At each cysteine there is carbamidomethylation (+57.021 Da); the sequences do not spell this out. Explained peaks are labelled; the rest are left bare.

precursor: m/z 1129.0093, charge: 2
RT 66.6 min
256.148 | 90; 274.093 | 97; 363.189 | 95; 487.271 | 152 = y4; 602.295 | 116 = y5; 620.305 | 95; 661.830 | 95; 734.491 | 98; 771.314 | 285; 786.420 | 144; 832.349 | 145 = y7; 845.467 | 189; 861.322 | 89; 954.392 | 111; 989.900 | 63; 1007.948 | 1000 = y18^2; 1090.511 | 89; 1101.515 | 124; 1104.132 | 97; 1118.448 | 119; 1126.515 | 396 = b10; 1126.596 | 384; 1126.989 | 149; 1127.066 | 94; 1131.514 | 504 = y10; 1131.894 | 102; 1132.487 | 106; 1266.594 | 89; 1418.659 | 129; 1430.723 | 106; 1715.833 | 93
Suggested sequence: EIPSDDQLDIDALDDDPWGK [good]
Formula: C97H145N23O39
Theoretical neutral mass: 2256.0070 Da
Precursor mass error: -1.3 ppm
Bond coverage: 5 of 19
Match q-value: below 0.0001
From protein: Sec1 family domain-containing protein MIP3 (MIP3, F4IP69)
Protein positions: 643-662
Observed mass: 2256.004 Da
Residues the ladder does not order: E1-I2, P3-I10, D11-L13, P17-K20

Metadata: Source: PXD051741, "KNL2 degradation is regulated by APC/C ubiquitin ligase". The origin of the sample is Arabidopsis thaliana. Recorded for this sample: extract: IgG bead affinity purification, in-gel tryptic digest. Digestion was done with trypsin. Source instrument: maXis.